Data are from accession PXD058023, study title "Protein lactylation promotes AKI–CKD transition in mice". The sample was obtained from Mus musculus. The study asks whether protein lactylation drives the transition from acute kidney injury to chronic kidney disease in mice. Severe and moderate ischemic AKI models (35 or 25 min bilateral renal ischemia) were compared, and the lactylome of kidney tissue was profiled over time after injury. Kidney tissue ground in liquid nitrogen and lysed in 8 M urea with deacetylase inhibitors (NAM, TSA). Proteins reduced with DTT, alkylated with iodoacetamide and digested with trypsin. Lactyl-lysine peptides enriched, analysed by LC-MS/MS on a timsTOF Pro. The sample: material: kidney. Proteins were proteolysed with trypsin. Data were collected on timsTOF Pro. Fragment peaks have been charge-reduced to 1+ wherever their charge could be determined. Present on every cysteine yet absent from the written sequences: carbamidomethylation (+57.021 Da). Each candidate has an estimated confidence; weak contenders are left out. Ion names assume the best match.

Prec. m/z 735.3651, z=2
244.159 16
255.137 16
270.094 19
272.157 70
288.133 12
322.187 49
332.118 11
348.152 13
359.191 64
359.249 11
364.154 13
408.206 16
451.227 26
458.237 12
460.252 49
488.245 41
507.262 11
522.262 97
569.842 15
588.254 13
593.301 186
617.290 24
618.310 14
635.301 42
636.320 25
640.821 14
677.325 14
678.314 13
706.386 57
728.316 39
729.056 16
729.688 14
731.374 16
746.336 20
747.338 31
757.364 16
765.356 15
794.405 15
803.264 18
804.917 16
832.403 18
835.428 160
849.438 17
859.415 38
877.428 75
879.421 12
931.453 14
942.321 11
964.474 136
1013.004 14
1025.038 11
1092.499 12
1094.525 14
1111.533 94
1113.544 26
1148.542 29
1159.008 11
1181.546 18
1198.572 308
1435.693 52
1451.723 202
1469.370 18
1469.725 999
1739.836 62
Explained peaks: y2 +FR = 322.187 | y3 +E = 451.227 | y4 +A = 522.262 | y5 +A = 593.301 | y6 +I = 706.386 | y7 +E = 835.428 | y8 +E = 964.474 | y9 +F = 1111.533 | y10 +S = 1198.572 | b2 +GK(hib) = 272.157 | b3 +S = 359.191 | b5 +FE = 635.301 | b7 +EI = 877.428 | b10 +AAE = 1148.542 | y9-NH3 = 1094.525 | y10-NH3 = 1181.546 | b4-H2O = 488.245 | b5-H2O = 617.290 | b6-H2O = 746.336 | b7-H2O = 859.415 | a7 = 849.438 | p = 1469.725 | internal-AEF = 348.152
Shortlist:
  GK(hib)SFEEIAAEFR, probability 0.90
Modifications: hydroxyisobutyrylation on K2 | Precursor error: -2.8 ppm | Cleavages seen: 9 of 11 | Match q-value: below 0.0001 | Source protein: Solute carrier family 2, facilitated glucose transporter member 2 (Slc2a2, P14246) | Organism: Mus musculus | Observed mass: 1468.716 Da | Order not fixed by the main ion series: G1-K2, F11-R12